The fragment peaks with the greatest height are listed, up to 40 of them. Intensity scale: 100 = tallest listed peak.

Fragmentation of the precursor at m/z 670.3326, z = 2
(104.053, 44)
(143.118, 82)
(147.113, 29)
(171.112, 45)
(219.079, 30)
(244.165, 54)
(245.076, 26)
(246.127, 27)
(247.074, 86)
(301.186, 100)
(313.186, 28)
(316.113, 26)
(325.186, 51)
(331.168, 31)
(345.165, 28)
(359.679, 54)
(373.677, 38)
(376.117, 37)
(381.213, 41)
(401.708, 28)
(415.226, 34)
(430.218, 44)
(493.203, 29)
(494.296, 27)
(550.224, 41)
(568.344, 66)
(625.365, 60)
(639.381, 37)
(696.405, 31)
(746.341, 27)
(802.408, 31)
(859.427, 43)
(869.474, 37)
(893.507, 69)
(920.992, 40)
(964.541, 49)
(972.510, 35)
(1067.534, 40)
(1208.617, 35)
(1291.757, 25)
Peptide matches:
- MDEASAQLLAYK (confidence 99%)
Precursor mass error: +1.3 ppm
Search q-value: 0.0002
Peak labels: 147.113 = y1+, 381.213 = y3+, 494.296 = y4+, 893.507 = y8+, 964.541 = y9+, 1208.617 = y11+, 247.074 = b2+, 376.117 = b3+, 219.079 = a2+, 313.186 = internal-AQL, 316.113 = internal-DEA, 104.053 = imm M

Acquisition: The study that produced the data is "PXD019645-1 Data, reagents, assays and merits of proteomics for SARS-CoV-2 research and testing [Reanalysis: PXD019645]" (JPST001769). The proteins had been digested by trypsin. Instrument = Orbitrap Fusion Lumos.